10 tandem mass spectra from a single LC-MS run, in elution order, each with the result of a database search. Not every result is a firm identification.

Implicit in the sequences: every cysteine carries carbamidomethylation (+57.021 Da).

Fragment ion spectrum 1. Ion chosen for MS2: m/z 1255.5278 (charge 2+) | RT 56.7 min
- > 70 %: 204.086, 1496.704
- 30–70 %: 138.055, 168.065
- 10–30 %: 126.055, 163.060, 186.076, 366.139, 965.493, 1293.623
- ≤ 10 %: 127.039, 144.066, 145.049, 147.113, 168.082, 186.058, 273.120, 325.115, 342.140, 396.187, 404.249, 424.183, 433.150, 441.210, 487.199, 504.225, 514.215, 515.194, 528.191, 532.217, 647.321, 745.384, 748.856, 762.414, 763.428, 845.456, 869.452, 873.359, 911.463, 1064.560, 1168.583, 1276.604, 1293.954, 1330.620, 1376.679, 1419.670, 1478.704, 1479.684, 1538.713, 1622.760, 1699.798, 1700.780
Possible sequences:
1. TGNCVPFN[Glycan:HexNAc2Hex5]GTVK	good, 90%
Elemental formula: C101H164N18O53S
Fragment ions:
* 204.086 = HexNAc
* 1496.704 = Y1
* 138.055 = HexNAc fragment
* 168.065 = HexNAc-2H2O
* 1293.623 = Y0
* 186.076 = HexNAc-H2O
* 366.139 = HexHexNAc
* 762.414 = y7
* 532.217 = b5
* 748.856 = Y1^2
* 528.191 = Hex2HexNAc
* 745.384 = y7-NH3
* 144.066 = HexNAc fragment
* 504.225 = a5
* 273.120 = b3
* 515.194 = b5-NH3
* 433.150 = b4
* 647.321 = Y0^2
* 1699.798 = Y2
* 404.249 = y4
* 147.113 = y1
* 873.359 = b8-NH3

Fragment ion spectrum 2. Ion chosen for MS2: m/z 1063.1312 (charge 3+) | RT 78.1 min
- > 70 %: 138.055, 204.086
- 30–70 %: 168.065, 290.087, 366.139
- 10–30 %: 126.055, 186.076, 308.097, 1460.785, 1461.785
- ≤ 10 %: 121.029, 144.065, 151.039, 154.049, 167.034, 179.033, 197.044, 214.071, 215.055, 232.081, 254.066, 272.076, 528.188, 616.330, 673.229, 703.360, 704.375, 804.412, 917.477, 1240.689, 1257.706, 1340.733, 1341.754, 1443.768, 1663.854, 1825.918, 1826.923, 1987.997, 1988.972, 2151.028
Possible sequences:
1. LLN[Glycan:HexNAc4Hex5NeuGc1]LTSPEATAK	good, 90%
Elemental formula: C128H215N19O73
Fragment ions:
* 138.055 = HexNAc fragment
* 204.086 = HexNAc
* 168.065 = HexNAc-2H2O
* 366.139 = HexHexNAc
* 290.087 = NeuGc-H2O
* 186.076 = HexNAc-H2O
* 1461.785 = Y1 13C
* 1460.785 = Y1
* 308.097 = NeuGc
* 1257.706 = Y0
* 144.065 = HexNAc fragment
* 616.330 = y6
* 804.412 = y8
* 1663.854 = Y2
* 703.360 = y7
* 528.188 = Hex2HexNAc
* 1987.997 = Y4
* 1825.918 = Y3
* 917.477 = y9

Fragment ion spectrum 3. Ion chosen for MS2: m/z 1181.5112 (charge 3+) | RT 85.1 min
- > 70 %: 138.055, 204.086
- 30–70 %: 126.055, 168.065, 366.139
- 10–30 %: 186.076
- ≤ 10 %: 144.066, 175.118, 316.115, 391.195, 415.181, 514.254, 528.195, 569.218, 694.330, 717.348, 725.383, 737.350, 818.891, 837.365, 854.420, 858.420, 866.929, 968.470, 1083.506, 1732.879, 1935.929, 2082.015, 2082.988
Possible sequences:
1. LDAPTNLQFVN[Glycan:HexNAc5Hex4Fuc1]ETDR	good, 90%
Elemental formula: C144H232N26O76
Fragment ions:
* 204.086 = HexNAc
* 138.055 = HexNAc fragment
* 168.065 = HexNAc-2H2O
* 366.139 = HexHexNAc
* 186.076 = HexNAc-H2O
* 144.066 = HexNAc fragment
* 1935.929 = Y1
* 968.470 = Y1^2
* 2082.015 = Y1+Fuc
* 528.195 = Hex2HexNAc
* 866.929 = Y0^2
* 175.118 = y1
* 1732.879 = Y0
* 725.383 = b7
* 391.195 = y3
* 717.348 = y12^2

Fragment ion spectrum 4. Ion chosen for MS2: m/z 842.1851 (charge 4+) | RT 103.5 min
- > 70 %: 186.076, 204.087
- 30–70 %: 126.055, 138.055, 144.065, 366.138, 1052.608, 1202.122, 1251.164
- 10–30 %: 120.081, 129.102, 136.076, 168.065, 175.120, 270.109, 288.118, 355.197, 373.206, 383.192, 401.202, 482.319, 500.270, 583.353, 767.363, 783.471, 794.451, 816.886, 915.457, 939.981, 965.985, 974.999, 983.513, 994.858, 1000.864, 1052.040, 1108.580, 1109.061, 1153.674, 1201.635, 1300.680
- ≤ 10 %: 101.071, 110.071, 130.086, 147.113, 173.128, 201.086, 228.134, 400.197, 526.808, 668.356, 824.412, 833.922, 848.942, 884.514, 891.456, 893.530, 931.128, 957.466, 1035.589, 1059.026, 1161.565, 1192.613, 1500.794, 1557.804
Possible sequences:
1. EASIVVSVLHSPHSGPSYTPATSITPPIR plus O-linked sugar of composition HexNAc1Hex1 (+365.132 Da), site not determined	good, 90%
Fragment ions:
* 204.087 = HexNAc
* 186.076 = HexNAc-H2O
* 1052.608 = y10
* 138.055 = HexNAc fragment
* 366.138 = HexHexNAc
* 144.065 = HexNAc fragment
* 1251.164 = y24^2
* 1201.635 = y23^2
* 1000.864 = Y0^3
* 168.065 = HexNAc-2H2O
* 383.192 = b4-H2O
* 583.353 = y5
* 1300.680 = y25^2
* 136.076 = Y immonium
* 965.985 = b19-H2O^2
* 1108.580 = y21^2
* 270.109 = b3-H2O
* 1052.040 = y20^2
* 288.118 = b3
* 401.202 = b4
* 175.120 = y1
* 974.999 = b19^2
* 983.513 = y19^2
* 1153.674 = y11
* 939.981 = y18^2
* 500.270 = b5
* 783.471 = y7
* 373.206 = a4
* 915.457 = b18-H2O^2
* 891.456 = y17^2
* 884.514 = y8
* 1500.794 = b15
* 668.356 = b7-H2O
* 110.071 = H immonium
* 526.808 = y10^2
* 833.922 = b17-H2O^2
* 1557.804 = y15
* 1192.613 = y23-H2O^2
* 1035.589 = b10
* 1059.026 = b21^2
* 201.086 = b2

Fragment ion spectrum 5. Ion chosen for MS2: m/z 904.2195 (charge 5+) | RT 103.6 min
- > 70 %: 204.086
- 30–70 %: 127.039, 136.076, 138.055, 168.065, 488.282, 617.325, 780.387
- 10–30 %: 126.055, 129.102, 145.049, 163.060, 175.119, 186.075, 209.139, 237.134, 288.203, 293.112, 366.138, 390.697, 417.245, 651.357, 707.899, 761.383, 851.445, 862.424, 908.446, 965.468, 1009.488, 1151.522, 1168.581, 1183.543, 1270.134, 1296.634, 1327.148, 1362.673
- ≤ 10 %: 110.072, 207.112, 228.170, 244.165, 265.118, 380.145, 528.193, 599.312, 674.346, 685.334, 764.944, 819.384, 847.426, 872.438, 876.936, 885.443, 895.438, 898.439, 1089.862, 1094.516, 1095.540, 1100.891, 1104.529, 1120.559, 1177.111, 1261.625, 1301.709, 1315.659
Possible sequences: no confident match

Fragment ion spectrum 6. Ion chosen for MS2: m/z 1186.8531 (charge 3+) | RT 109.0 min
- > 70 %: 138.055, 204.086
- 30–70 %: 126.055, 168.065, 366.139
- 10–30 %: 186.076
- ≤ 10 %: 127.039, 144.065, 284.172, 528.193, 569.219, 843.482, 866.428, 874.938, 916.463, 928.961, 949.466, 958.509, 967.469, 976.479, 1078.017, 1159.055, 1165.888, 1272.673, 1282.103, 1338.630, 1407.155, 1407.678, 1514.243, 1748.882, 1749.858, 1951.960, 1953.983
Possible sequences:
1. ASGNFSQVDWFLIHK with an N-glycan of about 1810 Da, composition not settled	good, 90%
Fragment ions:
* 204.086 = HexNAc
* 138.055 = HexNAc fragment
* 168.065 = HexNAc-2H2O
* 366.139 = HexHexNAc
* 186.076 = HexNAc-H2O
* 144.065 = HexNAc fragment
* 976.479 = Y1^2
* 1951.960 = Y1
* 874.938 = Y0^2
* 958.509 = y7
* 843.482 = y6
* 1078.017 = Y2^2
* 284.172 = y2
* 1748.882 = Y0
* 1272.673 = y10
* 528.193 = Hex2HexNAc
* 1159.055 = Y3^2

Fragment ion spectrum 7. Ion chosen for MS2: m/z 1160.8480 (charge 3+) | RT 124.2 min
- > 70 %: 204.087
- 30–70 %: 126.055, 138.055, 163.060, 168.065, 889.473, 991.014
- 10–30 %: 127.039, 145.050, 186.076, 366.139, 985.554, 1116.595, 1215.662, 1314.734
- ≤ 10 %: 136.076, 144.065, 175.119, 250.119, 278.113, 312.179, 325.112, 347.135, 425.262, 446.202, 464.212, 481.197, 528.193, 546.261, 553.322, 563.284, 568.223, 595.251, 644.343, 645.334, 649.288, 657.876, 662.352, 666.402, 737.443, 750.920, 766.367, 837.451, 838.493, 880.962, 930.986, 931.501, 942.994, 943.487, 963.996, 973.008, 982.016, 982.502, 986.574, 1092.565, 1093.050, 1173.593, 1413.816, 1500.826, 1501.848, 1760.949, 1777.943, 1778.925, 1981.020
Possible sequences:
1. N[Glycan:HexNAc2Hex8]YSVVVMFTALQLHR	good, 90%
Elemental formula: C145H234N24O71S
Fragment ions:
* 204.087 = HexNAc
* 991.014 = Y1^2
* 138.055 = HexNAc fragment
* 889.473 = Y0^2
* 168.065 = HexNAc-2H2O
* 366.139 = HexHexNAc
* 186.076 = HexNAc-H2O
* 1116.595 = y9
* 1215.662 = y10
* 1314.734 = y11
* 985.554 = y8
* 278.113 = b2
* 838.493 = y7
* 1777.943 = Y0
* 446.202 = b4-H2O
* 175.119 = y1
* 553.322 = y4
* 144.065 = HexNAc fragment
* 1981.020 = Y1
* 425.262 = y3
* 750.920 = y13^2
* 737.443 = y6
* 312.179 = y2
* 347.135 = b3-H2O
* 563.284 = b5
* 1500.826 = y13
* 1092.565 = Y2^2
* 666.402 = y5
* 528.193 = Hex2HexNAc
* 1413.816 = y12
* 250.119 = a2
* 645.334 = b6-NH3
* 546.261 = b5-NH3
* 662.352 = b6
* 464.212 = b4
* 657.876 = y11^2
* 136.076 = Y immonium
* 644.343 = b6-H2O
* 1173.593 = Y3^2

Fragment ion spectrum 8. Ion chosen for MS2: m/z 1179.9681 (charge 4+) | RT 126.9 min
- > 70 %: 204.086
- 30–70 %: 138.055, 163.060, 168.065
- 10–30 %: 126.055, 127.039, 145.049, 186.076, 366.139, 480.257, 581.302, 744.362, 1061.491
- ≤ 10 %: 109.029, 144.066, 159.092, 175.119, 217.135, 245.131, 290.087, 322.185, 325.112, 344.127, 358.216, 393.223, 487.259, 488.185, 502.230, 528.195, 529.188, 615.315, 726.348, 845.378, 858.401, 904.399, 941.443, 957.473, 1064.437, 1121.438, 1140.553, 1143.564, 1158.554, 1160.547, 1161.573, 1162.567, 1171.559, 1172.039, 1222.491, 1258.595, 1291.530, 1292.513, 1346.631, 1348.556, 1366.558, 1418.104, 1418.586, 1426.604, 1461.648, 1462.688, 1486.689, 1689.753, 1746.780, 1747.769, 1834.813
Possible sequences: unidentified

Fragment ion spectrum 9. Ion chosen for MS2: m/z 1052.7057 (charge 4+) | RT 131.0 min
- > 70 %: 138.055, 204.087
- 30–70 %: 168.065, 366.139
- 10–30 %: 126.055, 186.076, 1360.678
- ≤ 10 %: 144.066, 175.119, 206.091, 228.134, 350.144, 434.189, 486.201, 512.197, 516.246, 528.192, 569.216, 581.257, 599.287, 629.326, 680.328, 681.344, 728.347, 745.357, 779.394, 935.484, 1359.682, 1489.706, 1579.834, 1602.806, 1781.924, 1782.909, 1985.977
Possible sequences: no peptide assigned

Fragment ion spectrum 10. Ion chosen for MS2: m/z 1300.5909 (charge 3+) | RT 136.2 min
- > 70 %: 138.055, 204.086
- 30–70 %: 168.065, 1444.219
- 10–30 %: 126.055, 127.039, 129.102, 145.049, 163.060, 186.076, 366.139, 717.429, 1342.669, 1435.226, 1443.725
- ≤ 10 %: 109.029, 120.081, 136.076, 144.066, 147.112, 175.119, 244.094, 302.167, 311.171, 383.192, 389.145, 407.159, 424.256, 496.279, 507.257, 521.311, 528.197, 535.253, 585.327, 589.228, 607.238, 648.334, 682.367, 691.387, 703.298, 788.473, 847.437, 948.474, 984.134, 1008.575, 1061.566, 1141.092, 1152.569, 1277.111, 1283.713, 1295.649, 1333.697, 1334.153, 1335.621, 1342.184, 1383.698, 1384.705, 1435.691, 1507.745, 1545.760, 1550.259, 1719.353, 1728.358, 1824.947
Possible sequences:
1. ENYAELLDDGFLKN[Glycan:HexNAc2Hex5]ITAQICIDK	good, 90%
Elemental formula: C164H263N31O75S
Fragment ions:
* 204.086 = HexNAc
* 138.055 = HexNAc fragment
* 168.065 = HexNAc-2H2O
* 186.076 = HexNAc-H2O
* 366.139 = HexHexNAc
* 129.102 = y1-H2O
* 1443.725 = Y1^2
* 948.474 = y8
* 535.253 = y4
* 1342.184 = Y0^2
* 144.066 = HexNAc fragment
* 136.076 = Y immonium
* 847.437 = y7
* 389.145 = b3-H2O
* 120.081 = F immonium
* 244.094 = b2
* 648.334 = y5
* 407.159 = b3
* 528.197 = Hex2HexNAc
* 1061.566 = y9
* 589.228 = b5-H2O
* 703.298 = b6-NH3
* 607.238 = b5
* 147.112 = y1

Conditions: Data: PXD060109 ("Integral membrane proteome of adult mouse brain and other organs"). The sample is from Mus musculus. The sample: genotype: wild type; material: bladder; extract: integral membrane fraction (carbonate-extracted); time: adult. The peptides result from digestion with trypsin.